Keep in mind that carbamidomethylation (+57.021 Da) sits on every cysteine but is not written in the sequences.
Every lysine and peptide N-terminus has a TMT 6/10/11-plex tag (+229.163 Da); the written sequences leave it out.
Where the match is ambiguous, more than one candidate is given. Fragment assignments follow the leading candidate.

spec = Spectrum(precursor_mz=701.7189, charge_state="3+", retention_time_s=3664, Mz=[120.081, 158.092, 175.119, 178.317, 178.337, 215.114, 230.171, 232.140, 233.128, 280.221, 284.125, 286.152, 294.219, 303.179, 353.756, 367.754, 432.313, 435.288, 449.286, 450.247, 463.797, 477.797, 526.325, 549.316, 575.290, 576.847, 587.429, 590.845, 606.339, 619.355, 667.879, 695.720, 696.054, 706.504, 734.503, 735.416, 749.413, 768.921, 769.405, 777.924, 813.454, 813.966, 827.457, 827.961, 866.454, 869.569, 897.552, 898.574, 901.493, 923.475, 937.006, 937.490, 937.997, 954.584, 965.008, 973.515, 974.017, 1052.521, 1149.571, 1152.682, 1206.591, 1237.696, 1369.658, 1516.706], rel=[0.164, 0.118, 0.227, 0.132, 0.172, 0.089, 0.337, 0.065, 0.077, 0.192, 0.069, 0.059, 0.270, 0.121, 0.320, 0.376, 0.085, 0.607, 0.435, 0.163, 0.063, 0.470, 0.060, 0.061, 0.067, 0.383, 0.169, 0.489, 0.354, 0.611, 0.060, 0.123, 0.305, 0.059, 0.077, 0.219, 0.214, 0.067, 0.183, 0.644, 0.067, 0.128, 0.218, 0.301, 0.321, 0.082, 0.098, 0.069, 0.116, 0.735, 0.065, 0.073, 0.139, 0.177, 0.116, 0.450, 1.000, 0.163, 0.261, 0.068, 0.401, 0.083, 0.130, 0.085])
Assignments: 175.119 (y1); 232.140 (y2); 303.179 (y3); 450.247 (y4); 549.316 (y5); 606.339 (y6); 769.405 (y7); 866.454 (y8); 923.475 (y9); 1052.521 (y10); 1149.571 (y11); 575.290 (y11²⁺); 1206.591 (y12); 1369.658 (y13); 587.429 (b1); 294.219 (b1²⁺); 734.503 (b2); 367.754 (b2²⁺); 449.286 (b3²⁺); 954.584 (b4); 477.797 (b4²⁺); 526.325 (b5²⁺); 590.845 (b6²⁺); 1237.696 (b7); 619.355 (b7²⁺); 667.879 (b8²⁺); 749.413 (b9²⁺); 777.924 (b10²⁺); 827.457 (b11²⁺); 158.092 (y1-NH3); 215.114 (y2-NH3); 286.152 (y3-NH3); 768.921 (b10-H2O²⁺); 706.504 (a2); 869.569 (a3); 695.720 (precursor-H2O³⁺); 284.125 (int. GPE); 120.081 (imm(F)); 230.171 (tag ion); 827.961 (b11²⁺ 13C)
Possible identities:
1) KFYGPEGPYGVFAGR, 0.99
Formula: C95[13C]8H149N21[15N]2O24
Theoretical neutral mass: 2102.1355 Da
Source protein: Membrane-associated progesterone receptor component 1 (PGRMC1, O00264)
Organism: Homo sapiens
Neutral mass: 2102.135 Da
Order taken from the database: none

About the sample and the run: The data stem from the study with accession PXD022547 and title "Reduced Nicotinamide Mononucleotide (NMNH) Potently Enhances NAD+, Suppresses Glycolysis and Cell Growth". This one is from Homo sapiens. The sample: material: cultured cells. Protein cleavage by trypsin. Peptides were fragmented with HCD and the spectra were recorded on Orbitrap Fusion Lumos.